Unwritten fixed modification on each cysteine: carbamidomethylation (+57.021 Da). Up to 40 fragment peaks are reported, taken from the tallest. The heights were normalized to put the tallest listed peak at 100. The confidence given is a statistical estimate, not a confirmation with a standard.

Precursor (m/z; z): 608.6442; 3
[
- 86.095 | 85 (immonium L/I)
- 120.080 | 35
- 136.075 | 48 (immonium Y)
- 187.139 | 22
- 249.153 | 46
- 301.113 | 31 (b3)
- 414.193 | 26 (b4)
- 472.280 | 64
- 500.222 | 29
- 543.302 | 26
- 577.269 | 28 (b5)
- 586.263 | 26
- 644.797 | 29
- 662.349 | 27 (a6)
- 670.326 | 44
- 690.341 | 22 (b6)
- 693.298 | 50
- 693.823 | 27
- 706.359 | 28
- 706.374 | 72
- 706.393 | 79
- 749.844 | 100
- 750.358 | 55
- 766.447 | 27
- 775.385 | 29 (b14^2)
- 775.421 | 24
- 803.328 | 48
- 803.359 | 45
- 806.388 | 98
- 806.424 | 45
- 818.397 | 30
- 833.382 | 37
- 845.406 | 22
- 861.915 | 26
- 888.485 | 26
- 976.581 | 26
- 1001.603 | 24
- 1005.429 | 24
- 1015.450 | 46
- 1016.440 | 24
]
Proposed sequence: DANLYISGLPRTM[Oxidation]TQK
How sure: 90%
Close rivals: none in contention
Chemical formula: C78H130N22O26S
Monoisotopic mass: 1822.9247 Da
Mass error: -7.6 ppm
Matched intensity: 19%
Bond coverage: 5 of 15
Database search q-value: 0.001
Protein match: ELAV-like protein 1 (ELAVL1, Q15717)
Protein's organism: Homo sapiens
Precursor neutral mass: 1822.911 Da
Order not fixed by the main ion series: D1-N3, S7-T14, Q15-K16

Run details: Material from Homo sapiens was analysed. The protein sample was treated with trypsin for digestion. What were the spectra measured on? TripleTOF 5600.